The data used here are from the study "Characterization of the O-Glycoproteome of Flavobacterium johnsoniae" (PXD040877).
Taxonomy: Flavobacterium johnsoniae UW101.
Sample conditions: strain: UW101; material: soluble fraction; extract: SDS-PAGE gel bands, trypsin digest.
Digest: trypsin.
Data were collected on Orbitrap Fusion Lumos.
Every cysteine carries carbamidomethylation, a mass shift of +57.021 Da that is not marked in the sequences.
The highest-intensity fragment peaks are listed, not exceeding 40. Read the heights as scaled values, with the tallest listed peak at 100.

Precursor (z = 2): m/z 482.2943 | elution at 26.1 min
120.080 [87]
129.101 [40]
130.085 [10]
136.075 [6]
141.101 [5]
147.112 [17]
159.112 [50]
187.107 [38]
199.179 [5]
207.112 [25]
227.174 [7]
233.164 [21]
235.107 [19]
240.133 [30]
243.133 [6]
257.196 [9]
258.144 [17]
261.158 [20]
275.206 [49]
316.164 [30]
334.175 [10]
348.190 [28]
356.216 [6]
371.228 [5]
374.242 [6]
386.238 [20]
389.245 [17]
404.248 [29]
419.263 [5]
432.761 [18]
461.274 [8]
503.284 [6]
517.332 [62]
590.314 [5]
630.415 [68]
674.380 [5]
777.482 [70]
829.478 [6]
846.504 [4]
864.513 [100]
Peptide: VSFLIEKK
How sure: 0.99
Next best: none
Modified residues: none
Explained intensity: 97%
Backbone bonds with an ion: 7 of 7
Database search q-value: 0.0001
Protein match: DUF4202 domain-containing protein (Fjoh_4626, A5FAZ1)
Stretches of unproven order: none
Peak assignments:
120.080 [87] = Imm-F
129.101 [40] = y1-H2O+
130.085 [10] = y1-NH3+
136.075 [6] = n/a
141.101 [5] = n/a
147.112 [17] = y1+
159.112 [50] = a2+
187.107 [38] = b2+
199.179 [5] = int LI-CO
207.112 [25] = int SF-CO
227.174 [7] = int LI
233.164 [21] = int FL-CO
235.107 [19] = int SF
240.133 [30] = int EK-H2O
243.133 [6] = int IE
257.196 [9] = y2-H2O+
258.144 [17] = int EK
261.158 [20] = int FL
275.206 [49] = y2+
316.164 [30] = b3-H2O+
334.175 [10] = b3+
348.190 [28] = int SFL
356.216 [6] = int LIE
371.228 [5] = int IEK
374.242 [6] = int FLI
386.238 [20] = y3-H2O+
389.245 [17] = y6++
404.248 [29] = y3+
419.263 [5] = n/a
432.761 [18] = y7++
461.274 [8] = int SFLI
503.284 [6] = int FLIE
517.332 [62] = y4+
590.314 [5] = n/a
630.415 [68] = y5+
674.380 [5] = n/a
777.482 [70] = y6+
829.478 [6] = n/a
846.504 [4] = y7-H2O+
864.513 [100] = y7+